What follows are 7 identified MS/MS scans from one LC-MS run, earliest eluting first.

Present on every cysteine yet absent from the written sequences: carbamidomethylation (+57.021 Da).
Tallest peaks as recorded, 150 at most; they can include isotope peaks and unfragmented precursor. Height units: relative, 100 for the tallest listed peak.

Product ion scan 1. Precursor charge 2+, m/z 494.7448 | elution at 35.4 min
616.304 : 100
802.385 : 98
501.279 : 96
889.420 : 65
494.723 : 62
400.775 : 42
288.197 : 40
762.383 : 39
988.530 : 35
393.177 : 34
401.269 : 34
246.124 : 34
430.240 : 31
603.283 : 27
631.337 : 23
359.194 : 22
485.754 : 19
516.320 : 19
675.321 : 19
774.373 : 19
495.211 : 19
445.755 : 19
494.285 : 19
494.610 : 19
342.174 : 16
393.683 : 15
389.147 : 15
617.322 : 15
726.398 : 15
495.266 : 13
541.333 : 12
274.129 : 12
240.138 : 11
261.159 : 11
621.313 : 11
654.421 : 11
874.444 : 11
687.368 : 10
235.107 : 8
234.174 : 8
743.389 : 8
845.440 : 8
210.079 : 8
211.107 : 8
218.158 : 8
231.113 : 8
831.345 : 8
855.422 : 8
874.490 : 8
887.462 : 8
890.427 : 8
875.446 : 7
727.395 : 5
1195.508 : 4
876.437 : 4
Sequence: VSWDAAPSR, 0.99
Interpreted peaks: 616.304 is y6 | 802.385 is y7 | 501.279 is y5 | 889.420 is y8 | 430.240 is y4 | 342.174 is y3-NH3 | 389.147 is int(SWD) | 890.427 is y8 isotope

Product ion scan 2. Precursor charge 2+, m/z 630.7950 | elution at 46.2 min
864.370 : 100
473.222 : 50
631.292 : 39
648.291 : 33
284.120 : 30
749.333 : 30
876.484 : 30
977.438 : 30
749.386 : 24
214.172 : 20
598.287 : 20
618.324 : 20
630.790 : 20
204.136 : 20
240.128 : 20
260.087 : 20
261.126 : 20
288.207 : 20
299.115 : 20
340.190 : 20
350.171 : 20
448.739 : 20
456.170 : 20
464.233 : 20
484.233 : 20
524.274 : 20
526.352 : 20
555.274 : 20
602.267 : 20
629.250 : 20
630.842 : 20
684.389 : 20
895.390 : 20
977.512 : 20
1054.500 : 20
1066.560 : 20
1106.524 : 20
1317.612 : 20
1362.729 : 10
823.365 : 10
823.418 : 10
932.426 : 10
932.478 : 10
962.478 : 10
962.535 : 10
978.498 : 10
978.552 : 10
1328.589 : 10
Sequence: GPELDFEGPDGK, 0.90
Interpreted peaks: 864.370 is y8 | 473.222 is y5 | 284.120 is b3 | 749.333 is y7 | 977.438 is y9 | 602.267 is y6

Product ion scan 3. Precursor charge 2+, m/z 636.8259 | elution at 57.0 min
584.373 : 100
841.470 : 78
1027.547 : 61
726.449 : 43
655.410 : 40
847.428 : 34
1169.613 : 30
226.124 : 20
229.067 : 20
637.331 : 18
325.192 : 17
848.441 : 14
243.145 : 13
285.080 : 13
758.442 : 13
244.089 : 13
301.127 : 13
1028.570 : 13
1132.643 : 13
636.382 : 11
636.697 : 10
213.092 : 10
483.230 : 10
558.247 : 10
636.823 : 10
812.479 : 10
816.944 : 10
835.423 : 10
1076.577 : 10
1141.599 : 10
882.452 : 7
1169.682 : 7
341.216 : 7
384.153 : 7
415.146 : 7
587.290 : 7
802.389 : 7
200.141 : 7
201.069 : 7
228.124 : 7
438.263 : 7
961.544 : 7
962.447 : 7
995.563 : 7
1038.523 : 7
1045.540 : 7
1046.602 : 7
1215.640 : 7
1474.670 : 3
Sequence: MNWDAAPGAVLK, 0.99
Interpreted peaks: 584.373 is y6 | 841.470 is y9 | 1027.547 is y10 | 726.449 is y8 | 655.410 is y7 | 229.067 is b2-NH3 | 301.127 is int(NW) | 636.823 is prec 2+ | 1141.599 is y11 | 341.216 is int(GAVL) | 415.146 is b3-NH3

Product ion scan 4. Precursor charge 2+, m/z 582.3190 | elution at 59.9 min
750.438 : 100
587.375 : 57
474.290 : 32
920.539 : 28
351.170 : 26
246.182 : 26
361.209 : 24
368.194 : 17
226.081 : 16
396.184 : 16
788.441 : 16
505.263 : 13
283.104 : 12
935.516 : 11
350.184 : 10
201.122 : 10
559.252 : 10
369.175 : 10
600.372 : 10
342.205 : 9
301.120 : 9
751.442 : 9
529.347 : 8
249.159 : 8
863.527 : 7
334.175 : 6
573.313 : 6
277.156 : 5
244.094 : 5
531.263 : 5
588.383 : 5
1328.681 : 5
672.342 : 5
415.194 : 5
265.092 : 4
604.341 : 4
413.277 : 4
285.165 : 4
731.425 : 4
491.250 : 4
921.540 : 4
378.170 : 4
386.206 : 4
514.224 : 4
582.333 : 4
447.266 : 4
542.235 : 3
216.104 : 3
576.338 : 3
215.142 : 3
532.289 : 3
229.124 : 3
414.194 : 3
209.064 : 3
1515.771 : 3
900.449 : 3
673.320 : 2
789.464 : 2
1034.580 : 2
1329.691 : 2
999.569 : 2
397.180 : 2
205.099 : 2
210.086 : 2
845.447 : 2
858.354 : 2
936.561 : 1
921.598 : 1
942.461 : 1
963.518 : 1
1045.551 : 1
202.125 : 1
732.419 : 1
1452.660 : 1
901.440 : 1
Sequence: ENGLYLIDVK, 0.99
Interpreted peaks: 750.438 is y6 | 587.375 is y5 | 474.290 is y4 | 920.539 is y8 | 246.182 is y2 | 361.209 is y3 | 226.081 is b2-H2O | 396.184 is b4-H2O | 505.263 is int(YLID) | 283.104 is b3-H2O | 559.252 is b5-H2O | 301.120 is b3 | 751.442 is y6 isotope | 249.159 is int(LY-CO) | 863.527 is y7 | 334.175 is int(GLY) | 573.313 is prec-H2O 2+ | 277.156 is int(LY) | 244.094 is b2 | 588.383 is y5 isotope | 672.342 is b6-H2O | 921.540 is y8 isotope | 414.194 is b4 | 900.449 is b8-H2O | 673.320 is b6-NH3 | 1034.580 is y9 | 732.419 is y6-H2O | 901.440 is b8-NH3

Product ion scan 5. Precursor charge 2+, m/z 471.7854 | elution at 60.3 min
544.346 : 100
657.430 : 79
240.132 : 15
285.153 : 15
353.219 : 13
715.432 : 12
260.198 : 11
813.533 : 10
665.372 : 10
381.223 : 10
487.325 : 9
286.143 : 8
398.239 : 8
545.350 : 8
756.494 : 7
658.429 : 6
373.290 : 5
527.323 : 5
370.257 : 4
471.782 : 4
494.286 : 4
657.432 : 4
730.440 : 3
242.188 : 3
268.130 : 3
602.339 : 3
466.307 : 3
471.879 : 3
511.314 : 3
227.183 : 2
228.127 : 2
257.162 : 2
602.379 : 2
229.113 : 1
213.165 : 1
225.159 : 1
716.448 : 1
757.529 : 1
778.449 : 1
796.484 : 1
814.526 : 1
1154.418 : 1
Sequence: EGVLGNLLK, 0.99
Interpreted peaks: 544.346 is y5 | 657.430 is y6 | 260.198 is y2 | 813.533 is y8 | 665.372 is b7-H2O | 487.325 is y4 | 286.143 is b3 | 398.239 is int(LGNL) | 545.350 is y5 isotope | 756.494 is y7 | 658.429 is y6 isotope | 527.323 is y5-NH3 | 242.188 is y2-H2O | 268.130 is b3-H2O | 778.449 is b8-H2O | 796.484 is y8-NH3

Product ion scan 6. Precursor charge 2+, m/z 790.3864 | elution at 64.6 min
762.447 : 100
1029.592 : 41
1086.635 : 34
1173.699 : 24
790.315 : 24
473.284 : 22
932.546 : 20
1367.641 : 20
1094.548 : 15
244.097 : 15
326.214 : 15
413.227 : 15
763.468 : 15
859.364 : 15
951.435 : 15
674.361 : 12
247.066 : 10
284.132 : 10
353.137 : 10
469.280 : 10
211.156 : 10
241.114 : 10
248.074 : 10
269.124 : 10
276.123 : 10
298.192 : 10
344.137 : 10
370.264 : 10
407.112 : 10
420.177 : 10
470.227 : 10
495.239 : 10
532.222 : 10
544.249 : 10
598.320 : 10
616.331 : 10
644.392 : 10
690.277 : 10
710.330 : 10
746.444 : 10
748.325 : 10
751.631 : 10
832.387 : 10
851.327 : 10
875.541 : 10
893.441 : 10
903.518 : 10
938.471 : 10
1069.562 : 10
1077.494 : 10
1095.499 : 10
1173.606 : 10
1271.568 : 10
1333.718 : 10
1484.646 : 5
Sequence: MDCSGPGLPLYTLR, 0.99
Interpreted peaks: 762.447 is y6 | 1029.592 is y9 | 1086.635 is y10 | 932.546 is y8 | 407.112 is b3 | 875.541 is y7 | 1333.718 is y12

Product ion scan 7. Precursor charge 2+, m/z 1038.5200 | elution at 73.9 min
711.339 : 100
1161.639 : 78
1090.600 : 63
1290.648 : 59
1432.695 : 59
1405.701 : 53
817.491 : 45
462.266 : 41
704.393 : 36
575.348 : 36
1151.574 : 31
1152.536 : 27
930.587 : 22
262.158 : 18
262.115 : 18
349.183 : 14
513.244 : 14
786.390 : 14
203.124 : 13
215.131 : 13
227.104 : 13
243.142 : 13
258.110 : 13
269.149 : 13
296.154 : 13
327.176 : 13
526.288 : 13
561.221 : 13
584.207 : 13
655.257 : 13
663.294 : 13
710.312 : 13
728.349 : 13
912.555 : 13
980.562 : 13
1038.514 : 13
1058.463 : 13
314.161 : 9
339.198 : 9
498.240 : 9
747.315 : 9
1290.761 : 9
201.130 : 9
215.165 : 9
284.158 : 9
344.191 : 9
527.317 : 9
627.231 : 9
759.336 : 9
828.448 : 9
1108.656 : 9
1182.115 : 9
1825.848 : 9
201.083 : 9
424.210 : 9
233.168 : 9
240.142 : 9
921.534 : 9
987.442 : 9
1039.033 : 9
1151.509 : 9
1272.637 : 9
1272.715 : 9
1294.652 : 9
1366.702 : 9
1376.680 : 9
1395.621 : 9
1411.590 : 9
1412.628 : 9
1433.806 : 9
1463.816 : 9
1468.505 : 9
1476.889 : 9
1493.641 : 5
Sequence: EAIAGAGTDEACLIEILSSR, 0.90
Interpreted peaks: 1161.639 is y10 | 1090.600 is y9 | 1290.648 is y11 | 1405.701 is y12 | 817.491 is y7 | 462.266 is y4 | 704.393 is y6 | 575.348 is y5 | 349.183 is y3 | 912.555 is y8-H2O | 1038.514 is prec 2+ | 1272.637 is y11-H2O

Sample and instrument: Material from Oncorhynchus mykiss was analysed. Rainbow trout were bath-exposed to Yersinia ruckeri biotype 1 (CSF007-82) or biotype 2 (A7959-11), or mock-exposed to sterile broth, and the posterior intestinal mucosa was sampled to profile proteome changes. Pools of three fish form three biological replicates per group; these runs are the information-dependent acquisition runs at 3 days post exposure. Sample details: material: posterior intestinal mucosa; treatment: Yersinia ruckeri biotype 1 (CSF007-82) bath exposure; time: 3 days post exposure; extract: FASP tryptic digest. The peptides result from digestion with trypsin. Spectrometer: TripleTOF 5600.